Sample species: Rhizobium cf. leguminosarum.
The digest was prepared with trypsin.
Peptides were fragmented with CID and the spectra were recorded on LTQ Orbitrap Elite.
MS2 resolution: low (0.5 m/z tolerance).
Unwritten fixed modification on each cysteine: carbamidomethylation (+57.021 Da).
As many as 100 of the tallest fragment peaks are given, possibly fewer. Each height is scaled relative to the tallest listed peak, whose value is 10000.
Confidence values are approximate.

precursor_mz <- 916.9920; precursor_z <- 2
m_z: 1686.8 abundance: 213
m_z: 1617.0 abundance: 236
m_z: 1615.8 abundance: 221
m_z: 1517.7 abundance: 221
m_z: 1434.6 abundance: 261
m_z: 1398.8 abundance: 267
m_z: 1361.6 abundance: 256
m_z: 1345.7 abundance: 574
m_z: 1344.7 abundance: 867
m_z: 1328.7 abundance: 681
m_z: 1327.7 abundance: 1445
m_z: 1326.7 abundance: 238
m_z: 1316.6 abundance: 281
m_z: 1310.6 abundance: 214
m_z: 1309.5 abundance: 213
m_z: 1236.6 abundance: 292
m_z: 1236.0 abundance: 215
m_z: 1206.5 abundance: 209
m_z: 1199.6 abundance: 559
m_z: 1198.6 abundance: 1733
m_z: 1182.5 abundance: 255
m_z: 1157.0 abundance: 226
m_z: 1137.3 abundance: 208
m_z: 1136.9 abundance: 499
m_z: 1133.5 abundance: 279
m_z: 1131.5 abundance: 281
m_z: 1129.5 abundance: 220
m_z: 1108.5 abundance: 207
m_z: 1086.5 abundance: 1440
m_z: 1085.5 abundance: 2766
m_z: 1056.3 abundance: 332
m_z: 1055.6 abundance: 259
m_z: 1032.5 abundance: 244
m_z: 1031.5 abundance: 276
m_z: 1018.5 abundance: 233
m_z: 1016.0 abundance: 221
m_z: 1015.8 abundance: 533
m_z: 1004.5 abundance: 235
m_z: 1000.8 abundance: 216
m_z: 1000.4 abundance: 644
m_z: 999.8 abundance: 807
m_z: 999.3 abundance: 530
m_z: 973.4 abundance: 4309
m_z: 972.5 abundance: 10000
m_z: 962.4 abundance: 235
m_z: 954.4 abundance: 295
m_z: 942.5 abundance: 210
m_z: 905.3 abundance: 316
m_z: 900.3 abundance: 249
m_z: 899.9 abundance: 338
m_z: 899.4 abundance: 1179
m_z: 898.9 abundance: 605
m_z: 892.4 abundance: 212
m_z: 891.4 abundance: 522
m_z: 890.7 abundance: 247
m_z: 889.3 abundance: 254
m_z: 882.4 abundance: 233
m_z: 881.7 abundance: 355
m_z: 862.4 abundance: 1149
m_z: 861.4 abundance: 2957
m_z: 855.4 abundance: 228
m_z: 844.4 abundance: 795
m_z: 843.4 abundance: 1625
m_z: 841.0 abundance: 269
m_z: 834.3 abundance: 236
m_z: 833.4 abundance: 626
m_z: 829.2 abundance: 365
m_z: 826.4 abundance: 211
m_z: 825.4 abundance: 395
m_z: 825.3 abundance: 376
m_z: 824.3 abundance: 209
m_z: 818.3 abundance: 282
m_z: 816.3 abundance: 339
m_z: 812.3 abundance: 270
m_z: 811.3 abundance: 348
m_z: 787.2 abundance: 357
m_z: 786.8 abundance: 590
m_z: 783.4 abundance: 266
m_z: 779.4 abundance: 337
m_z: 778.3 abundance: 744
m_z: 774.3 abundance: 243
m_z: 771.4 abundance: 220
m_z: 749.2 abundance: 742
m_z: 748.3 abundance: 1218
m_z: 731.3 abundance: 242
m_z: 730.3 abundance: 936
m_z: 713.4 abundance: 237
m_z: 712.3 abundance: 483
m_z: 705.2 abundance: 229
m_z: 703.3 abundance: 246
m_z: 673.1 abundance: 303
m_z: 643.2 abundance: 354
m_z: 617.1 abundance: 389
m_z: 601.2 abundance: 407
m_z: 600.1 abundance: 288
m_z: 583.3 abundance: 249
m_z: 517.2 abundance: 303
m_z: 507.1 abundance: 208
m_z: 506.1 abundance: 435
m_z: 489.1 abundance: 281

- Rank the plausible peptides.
  FLSSAELLPQMVAEVAK [99%]

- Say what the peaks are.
  517.2 is y5, 617.1 is b6-H2O, 730.3 is b7-H2O or y7-NH3, 748.3 is b7, 749.2 is b7 iso1, 833.4 is a8, 843.4 is b8-H2O or y16²⁺, 861.4 is b8, 862.4 is b8 iso1, 954.4 is y9-H2O, 972.5 is y9, 973.4 is y9 iso1, 1085.5 is y10, 1086.5 is b10, 1198.6 is y11, 1310.6 is y12-NH3, 1316.6 is b12, 1327.7 is y12, 1328.7 is y12 iso1, 1398.8 is y13, 1615.8 is b15, 1617.0 is b15 iso1, 1686.8 is b16

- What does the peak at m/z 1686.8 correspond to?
  The annotation at m/z 1686.8 is b16, which stands for the first 16 residues (FLSSAELLPQMVAEVA), charge 1+.